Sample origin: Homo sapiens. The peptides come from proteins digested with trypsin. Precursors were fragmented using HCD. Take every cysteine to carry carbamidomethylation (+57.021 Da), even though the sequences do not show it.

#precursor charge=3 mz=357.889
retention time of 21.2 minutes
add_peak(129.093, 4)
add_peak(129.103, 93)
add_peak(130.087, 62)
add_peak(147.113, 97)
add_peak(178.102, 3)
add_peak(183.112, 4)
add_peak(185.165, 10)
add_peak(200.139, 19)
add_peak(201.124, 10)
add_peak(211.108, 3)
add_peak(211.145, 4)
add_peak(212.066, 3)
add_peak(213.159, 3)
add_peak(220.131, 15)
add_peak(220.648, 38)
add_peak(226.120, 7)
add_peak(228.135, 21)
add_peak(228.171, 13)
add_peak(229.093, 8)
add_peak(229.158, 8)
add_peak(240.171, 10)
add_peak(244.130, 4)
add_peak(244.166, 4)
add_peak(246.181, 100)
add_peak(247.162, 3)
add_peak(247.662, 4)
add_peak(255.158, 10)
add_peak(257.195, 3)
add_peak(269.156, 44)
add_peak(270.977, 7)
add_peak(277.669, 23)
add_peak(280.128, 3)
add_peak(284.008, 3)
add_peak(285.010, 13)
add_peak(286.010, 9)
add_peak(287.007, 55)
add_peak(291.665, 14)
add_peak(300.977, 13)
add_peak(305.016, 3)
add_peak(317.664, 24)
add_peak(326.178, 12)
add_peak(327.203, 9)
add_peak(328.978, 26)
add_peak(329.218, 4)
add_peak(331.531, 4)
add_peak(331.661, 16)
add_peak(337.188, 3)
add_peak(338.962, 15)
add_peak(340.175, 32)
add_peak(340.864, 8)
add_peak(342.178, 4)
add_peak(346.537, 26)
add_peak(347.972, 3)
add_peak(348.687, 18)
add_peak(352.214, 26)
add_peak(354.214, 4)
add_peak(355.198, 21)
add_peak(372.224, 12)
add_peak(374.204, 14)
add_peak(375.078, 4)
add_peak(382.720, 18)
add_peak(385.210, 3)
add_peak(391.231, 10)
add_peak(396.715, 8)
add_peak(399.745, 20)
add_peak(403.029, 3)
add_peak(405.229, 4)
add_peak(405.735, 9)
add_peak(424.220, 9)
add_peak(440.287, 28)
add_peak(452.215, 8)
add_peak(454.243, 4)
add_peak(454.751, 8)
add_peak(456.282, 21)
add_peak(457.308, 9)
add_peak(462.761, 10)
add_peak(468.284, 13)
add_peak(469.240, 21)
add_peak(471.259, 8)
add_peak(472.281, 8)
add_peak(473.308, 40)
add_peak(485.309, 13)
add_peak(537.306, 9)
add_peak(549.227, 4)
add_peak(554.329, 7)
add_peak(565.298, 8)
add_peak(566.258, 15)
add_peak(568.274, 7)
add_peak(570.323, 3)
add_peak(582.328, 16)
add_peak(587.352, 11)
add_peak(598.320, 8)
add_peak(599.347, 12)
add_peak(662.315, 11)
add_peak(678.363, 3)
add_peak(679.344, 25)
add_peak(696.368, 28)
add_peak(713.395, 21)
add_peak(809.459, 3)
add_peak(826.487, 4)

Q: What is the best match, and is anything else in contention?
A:
1. KKDINNIVK (0.99)

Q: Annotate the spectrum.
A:
| m/z | ion |
|---|---|
| 147.113 | y1 |
| 246.181 | y2 |
| 473.308 | y4 |
| 587.352 | y5 |
| 472.281 | y8 2+ |
| 257.195 | b2 |
| 129.103 | b2 2+ |
| 372.224 | b3 |
| 485.309 | b4 |
| 599.347 | b5 |
| 713.395 | b6 |
| 130.087 | y1-NH3 |
| 228.171 | y2-H2O |
| 229.158 | y2-NH3 |
| 456.282 | y4-NH3 |
| 570.323 | y5-NH3 |
| 240.171 | b2-NH3 |
| 354.214 | b3-H2O |
| 355.198 | b3-NH3 |
| 178.102 | b3-NH3 2+ |
| 468.284 | b4-NH3 |
| 582.328 | b5-NH3 |
| 291.665 | b5-NH3 2+ |
| 696.368 | b6-NH3 |
| 348.687 | b6-NH3 2+ |
| 809.459 | b7-NH3 |
| 405.229 | b7-NH3 2+ |
| 352.214 | precursor-NH3 3+ |
| 185.165 | int(IV-CO) |
| 200.139 | int(IN-CO) |
| 213.159 | int(IV) |
| 228.135 | int(IN) |
| 229.093 | int(NN) |
| 244.130 | int(KD) |
| 327.203 | int(NIV) |
| 342.178 | int(INN) |
| 471.259 | int(KDIN) |

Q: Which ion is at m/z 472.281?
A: m/z 472.281 represents y8 2+, namely the last 8 residues (KDINNIVK), charge 2+.

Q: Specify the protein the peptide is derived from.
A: COP9 signalosome complex subunit 7b (COPS7B, Q9H9Q2), residues 164 to 172.

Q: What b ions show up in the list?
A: b2, b3, b4, b5 and b6.